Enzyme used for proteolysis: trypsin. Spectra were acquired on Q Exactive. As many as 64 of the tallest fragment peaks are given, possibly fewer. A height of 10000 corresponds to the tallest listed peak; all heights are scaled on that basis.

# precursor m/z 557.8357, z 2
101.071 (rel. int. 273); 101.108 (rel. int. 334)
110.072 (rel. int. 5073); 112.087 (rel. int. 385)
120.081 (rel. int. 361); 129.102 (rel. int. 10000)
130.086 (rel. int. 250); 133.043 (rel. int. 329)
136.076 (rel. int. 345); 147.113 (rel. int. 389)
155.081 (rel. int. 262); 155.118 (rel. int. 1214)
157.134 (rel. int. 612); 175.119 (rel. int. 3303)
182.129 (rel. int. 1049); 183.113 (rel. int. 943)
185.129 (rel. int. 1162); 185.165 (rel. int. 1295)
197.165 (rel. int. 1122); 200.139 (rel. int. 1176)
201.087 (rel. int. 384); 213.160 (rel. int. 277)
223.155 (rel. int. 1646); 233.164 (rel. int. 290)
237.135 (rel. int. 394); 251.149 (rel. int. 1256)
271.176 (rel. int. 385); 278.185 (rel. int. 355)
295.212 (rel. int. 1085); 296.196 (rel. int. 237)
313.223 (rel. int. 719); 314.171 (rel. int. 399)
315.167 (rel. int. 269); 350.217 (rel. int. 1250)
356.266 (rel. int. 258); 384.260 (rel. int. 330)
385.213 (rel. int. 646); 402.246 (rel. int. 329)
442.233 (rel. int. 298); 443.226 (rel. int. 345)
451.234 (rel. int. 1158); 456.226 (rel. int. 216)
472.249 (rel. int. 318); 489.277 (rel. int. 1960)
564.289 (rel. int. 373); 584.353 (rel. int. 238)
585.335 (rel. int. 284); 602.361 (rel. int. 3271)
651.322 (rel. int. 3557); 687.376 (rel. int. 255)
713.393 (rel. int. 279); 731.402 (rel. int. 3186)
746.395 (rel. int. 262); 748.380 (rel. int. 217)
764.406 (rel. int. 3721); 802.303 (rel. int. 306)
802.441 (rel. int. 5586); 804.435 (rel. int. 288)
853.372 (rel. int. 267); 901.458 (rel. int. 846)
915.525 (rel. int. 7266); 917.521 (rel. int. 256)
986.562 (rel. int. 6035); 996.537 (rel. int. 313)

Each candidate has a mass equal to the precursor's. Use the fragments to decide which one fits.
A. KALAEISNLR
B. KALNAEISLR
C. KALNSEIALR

Candidate A: KALAEISNLR. Counting the matched b and y ions gives 11 for A, 7 for B and 6 for C.

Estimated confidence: secure, 99%
Peak identities: 175.12 -> y_1+, 402.25 -> y_3+, 489.28 -> y_4+, 602.36 -> y_5+, 731.40 -> y_6+, 802.44 -> y_7+, 915.53 -> y_8+, 986.56 -> y_9+, 200.14 -> b_2+, 313.22 -> b_3+, 384.26 -> b_4+, 271.18 -> y_2-NH3+, 472.25 -> y_4-NH3+, 584.35 -> y_5-H2O+, 585.34 -> y_5-NH3+, 713.39 -> y_6-H2O+, 182.13 -> b_2-H2O+, 183.11 -> b_2-NH3+, 295.21 -> b_3-H2O+, 296.20 -> b_3-NH3+, 101.11 -> a_1+, 356.27 -> a_4+, 157.13 -> int(AL-CO), 185.13 -> int(AL), 201.09 -> int(AE), 314.17 -> int(LAE), 315.17 -> int(ISN), 112.09 -> imm R-NH3